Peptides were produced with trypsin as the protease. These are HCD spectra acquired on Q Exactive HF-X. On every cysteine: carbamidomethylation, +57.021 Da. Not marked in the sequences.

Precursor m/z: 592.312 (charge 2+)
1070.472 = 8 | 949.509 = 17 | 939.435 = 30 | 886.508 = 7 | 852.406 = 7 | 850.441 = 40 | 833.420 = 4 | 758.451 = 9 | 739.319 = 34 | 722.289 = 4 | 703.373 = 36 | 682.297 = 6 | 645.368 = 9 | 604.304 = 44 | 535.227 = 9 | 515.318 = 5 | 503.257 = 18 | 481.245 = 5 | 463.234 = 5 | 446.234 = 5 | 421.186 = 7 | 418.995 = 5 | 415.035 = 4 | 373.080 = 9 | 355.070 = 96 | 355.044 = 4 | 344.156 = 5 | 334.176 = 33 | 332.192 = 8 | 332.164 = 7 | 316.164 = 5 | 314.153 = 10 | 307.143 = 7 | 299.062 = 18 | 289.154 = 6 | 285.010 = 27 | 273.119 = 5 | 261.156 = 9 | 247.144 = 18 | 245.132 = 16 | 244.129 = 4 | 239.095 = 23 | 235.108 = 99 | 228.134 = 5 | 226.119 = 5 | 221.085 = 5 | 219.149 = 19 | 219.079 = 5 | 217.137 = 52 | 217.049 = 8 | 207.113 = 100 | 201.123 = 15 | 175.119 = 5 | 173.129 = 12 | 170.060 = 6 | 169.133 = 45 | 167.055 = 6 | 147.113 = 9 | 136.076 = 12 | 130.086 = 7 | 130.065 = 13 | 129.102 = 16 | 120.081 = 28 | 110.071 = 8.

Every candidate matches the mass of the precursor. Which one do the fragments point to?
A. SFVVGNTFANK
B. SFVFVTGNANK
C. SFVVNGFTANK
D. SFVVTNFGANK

B. Counting the matched b and y ions gives 8 for A, 12 for B, 8 for C and 7 for D.

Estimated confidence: 99%
Peak assignments: 120.081 = Imm-F | 129.102 = y1-H2O | 130.086 = y1-NH3 | 147.113 = y1 | 173.129 = VT-CO internal | 201.123 = VT internal | 207.113 = a2 | 219.149 = FV-CO internal | 235.108 = b2 | 244.129 = y2-NH3 | 247.144 = FV internal | 261.156 = y2 | 273.119 = TGN internal | 316.164 = b3-H2O | 332.192 = y3 | 334.176 = b3 | 344.156 = TGNA internal | 446.234 = y4 | 463.234 = b4-H2O | 481.245 = b4 | 503.257 = y5 | 604.304 = y6 | 703.373 = y7 | 833.420 = y8-NH3 | 850.441 = y8 | 949.509 = y9
Probably mixed in: IMSIGFNNCK, charge 2, m/z 592.28; its peaks: 245.132 = b2 | 307.143 = y2 | 332.164 = b3 | 421.186 = y3 | 535.227 = y4 | 682.297 = y5 | 739.319 = y6 | 852.406 = y7 | 939.435 = y8 | 1070.472 = y9